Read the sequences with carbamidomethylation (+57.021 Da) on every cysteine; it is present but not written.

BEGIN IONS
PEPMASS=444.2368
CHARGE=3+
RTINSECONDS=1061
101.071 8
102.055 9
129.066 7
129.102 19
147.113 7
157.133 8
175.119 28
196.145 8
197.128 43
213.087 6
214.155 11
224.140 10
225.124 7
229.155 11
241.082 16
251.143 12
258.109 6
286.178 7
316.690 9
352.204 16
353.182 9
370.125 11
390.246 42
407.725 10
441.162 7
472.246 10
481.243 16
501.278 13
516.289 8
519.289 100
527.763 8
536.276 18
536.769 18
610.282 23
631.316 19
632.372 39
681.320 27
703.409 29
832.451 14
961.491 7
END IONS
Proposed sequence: QLQEEAIESKR
Match probability: 99%
Mods: none | Molecular formula: C55H95N17O21 | Calculated mass: 1329.6888 Da | Error: -0.2 ppm | Intensity explained: 70% | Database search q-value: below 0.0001 | From protein: GYF domain-containing protein (KIW84_076767, A0A9D4VXE0) | Order not fixed by the main ion series: Q1-Q3, S9-K10
Ions assigned: 519.289 -> y4 | 390.246 -> y3 | 632.372 -> y5 | 703.409 -> y6 | 175.119 -> y1 | 681.320 -> b6-18 | 610.282 -> b5-18 | 536.276 -> y9-18(2+) | 536.769 -> y9-17(2+) | 352.204 -> y6(2+) | 832.451 -> y7 | 501.278 -> y4-18 | 251.143 -> y4-18(2+) | 214.155 -> a2 | 472.246 -> y8-18(2+) | 224.140 -> b2-18 | 407.725 -> y7-18(2+) | 102.055 -> immonium E | 353.182 -> b3-17 | 316.690 -> y5(2+) | 101.071 -> a1 | 961.491 -> y8 | 225.124 -> b2-17 | 258.109 -> internal-QE

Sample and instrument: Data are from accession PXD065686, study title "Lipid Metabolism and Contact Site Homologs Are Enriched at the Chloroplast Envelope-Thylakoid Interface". Species of origin: Lathyrus oleraceus. The sample: material: chloroplast membrane fraction; extract: sucrose gradient membrane fraction, in-gel tryptic digest. Proteolytic enzyme: trypsin. Instrument used: Orbitrap Eclipse.